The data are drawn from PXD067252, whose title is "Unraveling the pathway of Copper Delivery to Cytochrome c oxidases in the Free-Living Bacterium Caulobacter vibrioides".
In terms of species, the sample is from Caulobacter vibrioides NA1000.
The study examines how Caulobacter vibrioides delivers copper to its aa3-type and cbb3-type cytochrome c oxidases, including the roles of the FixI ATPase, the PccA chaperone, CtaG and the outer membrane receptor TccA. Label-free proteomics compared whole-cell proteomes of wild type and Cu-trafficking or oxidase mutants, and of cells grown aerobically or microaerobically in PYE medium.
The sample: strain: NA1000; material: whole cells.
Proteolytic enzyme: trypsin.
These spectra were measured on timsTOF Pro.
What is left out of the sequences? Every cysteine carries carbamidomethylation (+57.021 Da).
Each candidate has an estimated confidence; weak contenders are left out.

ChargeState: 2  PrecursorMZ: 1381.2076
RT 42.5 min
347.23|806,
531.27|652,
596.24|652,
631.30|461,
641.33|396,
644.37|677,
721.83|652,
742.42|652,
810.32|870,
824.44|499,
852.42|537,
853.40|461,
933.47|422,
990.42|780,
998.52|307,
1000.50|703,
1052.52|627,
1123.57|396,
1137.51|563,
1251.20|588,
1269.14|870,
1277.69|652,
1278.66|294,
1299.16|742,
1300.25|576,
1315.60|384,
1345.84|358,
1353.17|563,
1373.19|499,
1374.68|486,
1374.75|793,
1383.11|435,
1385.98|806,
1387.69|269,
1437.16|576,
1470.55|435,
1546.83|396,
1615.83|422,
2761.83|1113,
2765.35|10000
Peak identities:
* 347.23 = y3
* 1299.16 = b27-H2O++
* 1277.69 = y13
* 1052.52 = b11
* 852.42 = b9
* 933.47 = b10-H2O
* 1123.57 = b12
Suggested sequence: VSALTGEGHVTAFDVGPSGIVFASDSLK
Confidence in the match: 60%
Measured neutral mass: 2760.401 Da